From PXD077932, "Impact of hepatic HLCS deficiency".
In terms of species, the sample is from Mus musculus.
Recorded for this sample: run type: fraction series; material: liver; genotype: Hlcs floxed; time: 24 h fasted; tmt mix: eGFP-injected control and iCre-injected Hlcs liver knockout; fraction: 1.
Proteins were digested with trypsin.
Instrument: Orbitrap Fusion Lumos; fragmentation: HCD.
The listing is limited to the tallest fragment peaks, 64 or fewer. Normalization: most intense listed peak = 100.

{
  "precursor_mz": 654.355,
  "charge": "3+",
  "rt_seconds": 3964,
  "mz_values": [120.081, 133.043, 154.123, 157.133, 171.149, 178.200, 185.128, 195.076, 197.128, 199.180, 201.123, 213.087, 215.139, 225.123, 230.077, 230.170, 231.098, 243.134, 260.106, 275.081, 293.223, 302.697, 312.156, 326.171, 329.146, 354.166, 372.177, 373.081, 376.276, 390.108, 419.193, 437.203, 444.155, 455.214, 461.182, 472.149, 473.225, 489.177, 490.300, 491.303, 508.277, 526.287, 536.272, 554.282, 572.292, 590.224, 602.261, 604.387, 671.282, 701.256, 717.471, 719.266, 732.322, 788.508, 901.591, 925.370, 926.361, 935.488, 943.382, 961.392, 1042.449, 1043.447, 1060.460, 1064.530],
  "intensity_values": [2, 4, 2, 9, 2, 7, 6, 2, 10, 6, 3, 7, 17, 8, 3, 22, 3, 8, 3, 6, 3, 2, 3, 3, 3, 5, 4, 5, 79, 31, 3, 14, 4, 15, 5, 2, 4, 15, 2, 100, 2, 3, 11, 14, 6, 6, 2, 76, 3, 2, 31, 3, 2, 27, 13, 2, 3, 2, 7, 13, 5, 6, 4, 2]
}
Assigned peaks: {"376.276": "y1", "491.303": "y2", "604.387": "y3", "302.697": "y3^2", "717.471": "y4", "788.508": "y5", "901.591": "y6", "243.134": "b2", "372.177": "b3", "473.225": "b4", "572.292": "b5", "732.322": "b6", "961.392": "b8", "1060.460": "b9", "225.123": "b2-H2O", "354.166": "b3-H2O", "455.214": "b4-H2O", "554.282": "b5-H2O", "943.382": "b8-H2O", "1042.449": "b9-H2O", "215.139": "a2", "157.133": "internal LA-CO", "185.128": "internal LA", "201.123": "internal TV", "213.087": "internal ET-H2O", "230.077": "internal ND", "231.098": "internal ET", "260.106": "internal VC(+57.02)", "275.081": "internal C(+57.02)N", "329.146": "internal NDV", "390.108": "internal C(+57.02)ND", "489.177": "internal VC(+57.02)ND", "133.043": "immonium C(cam)", "230.170": "whole tag", "1043.447": "b9-H2O 13C"}
Putative IDs:
  ELETVC(+57.02)NDVLALLDK(+229.16) | confident
Modified residues: carbamidomethylation on C6 and a TMT 6/10/11-plex tag on K15 | Elemental formula: C82[13C]4H146N19[15N]O29S | Species: Mus musculus | Residues whose order the peaks leave open: E1-L2, N7-D8